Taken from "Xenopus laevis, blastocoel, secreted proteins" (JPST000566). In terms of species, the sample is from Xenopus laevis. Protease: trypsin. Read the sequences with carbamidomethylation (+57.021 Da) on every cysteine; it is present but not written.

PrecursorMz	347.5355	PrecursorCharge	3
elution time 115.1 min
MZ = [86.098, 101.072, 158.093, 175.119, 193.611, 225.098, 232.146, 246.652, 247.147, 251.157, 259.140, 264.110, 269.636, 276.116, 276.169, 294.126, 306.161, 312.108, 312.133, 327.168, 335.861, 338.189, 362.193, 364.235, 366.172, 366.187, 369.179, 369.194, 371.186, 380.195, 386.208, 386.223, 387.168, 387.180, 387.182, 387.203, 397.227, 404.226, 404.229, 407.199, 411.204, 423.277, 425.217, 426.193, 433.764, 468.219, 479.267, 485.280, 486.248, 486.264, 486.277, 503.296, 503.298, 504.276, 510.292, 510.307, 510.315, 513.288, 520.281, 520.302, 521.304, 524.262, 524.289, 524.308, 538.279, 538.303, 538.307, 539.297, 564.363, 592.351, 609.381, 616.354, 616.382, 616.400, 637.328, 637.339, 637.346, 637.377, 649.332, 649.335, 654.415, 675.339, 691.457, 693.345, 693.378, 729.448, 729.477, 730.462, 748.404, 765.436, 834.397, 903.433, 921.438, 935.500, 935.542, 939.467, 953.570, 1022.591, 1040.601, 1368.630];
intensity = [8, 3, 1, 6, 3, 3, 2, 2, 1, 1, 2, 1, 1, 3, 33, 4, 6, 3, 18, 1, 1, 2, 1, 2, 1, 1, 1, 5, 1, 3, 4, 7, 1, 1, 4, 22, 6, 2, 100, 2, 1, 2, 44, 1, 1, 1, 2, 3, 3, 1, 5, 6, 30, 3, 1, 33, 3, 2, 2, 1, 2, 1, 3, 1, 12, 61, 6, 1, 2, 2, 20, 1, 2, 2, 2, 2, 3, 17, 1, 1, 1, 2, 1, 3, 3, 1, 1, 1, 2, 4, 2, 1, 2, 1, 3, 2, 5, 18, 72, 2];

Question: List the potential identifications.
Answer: SSHIIVQTR, 99%

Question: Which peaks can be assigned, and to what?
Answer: 1040.601 [parent], 538.303 [b5], 425.217 [b4], 510.307 [a5], 276.169 [y2], 387.203 [y3-NH3], 609.381 [a6], 312.133 [b3], 637.377 [b6], 86.098 [imm L/I], 503.296 [y4], 175.119 [y1], 397.227 [a4], 953.570 [y8], 386.208 [y3-H2O], 765.436 [b7], 294.126 [b3-H2O], 101.072 [imm Q], 485.280 [y4-H2O], 935.542 [y8-H2O], 193.611 [y3-H2O++], 616.382 [y5], 404.226 [y3], 259.140 [y2-NH3], 364.235 [HII internal], 748.404 [b7-NH3], 407.199 [b4-H2O], 520.281 [b5-H2O], 338.189 [SHI internal], 486.264 [y4-NH3], 158.093 [y1-NH3], 539.297 [b5 iso1], 729.448 [y6], 433.764 [y7++]

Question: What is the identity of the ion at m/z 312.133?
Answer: Ion b3 is the peak at m/z 312.133: the first 3 residues (SSH), charge 1+.

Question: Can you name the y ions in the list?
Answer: y1, y2, y3, y4, y5, y6, y7 and y8.

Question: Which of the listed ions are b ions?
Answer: b3, b4, b5, b6 and b7.